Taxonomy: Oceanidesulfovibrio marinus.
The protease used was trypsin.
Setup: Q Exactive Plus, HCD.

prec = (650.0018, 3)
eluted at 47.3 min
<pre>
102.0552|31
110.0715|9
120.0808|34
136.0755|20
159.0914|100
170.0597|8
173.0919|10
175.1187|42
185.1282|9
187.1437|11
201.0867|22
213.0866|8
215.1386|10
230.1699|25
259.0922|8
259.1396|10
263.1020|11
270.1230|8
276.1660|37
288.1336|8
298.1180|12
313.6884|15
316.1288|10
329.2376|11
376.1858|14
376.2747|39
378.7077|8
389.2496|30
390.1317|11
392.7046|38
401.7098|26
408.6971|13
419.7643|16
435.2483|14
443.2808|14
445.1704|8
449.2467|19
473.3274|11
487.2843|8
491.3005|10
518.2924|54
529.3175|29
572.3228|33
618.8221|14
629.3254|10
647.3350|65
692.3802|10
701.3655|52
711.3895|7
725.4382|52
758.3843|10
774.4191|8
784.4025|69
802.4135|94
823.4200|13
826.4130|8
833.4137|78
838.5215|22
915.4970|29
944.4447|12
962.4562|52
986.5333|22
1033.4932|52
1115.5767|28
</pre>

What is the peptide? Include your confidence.
(tmt)-VNEETLAEWEEITR - 99%

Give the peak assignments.
102.0552 imm(E) | 159.0914 imm(W) | 173.0919 int AE-CO | 175.1187 y1 | 185.1282 int LA | 187.1437 int TL-CO | 201.0867 int AE | 215.1386 int TL | 230.1699 intact tag | 259.0922 int EE | 259.1396 y2-NH3 | 276.1660 y2 | 288.1336 int EW-CO | 298.1180 int EW-H2O | 316.1288 int EW | 329.2376 b1 | 389.2496 y3 | 408.6971 y6-NH3++ | 443.2808 b2 | 445.1704 int EWE | 518.2924 y4 | 572.3228 b3 | 629.3254 y5-H2O | 647.3350 y5 | 701.3655 b4 | 774.4191 a5 | 784.4025 b5-H2O | 802.4135 b5 | 833.4137 y6 | 915.4970 b6 | 944.4447 y7-H2O | 962.4562 y7 | 986.5333 b7 | 1033.4932 y8 | 1115.5767 b8

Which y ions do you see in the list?
y1, y2, y3, y4, y5, y6, y7 and y8.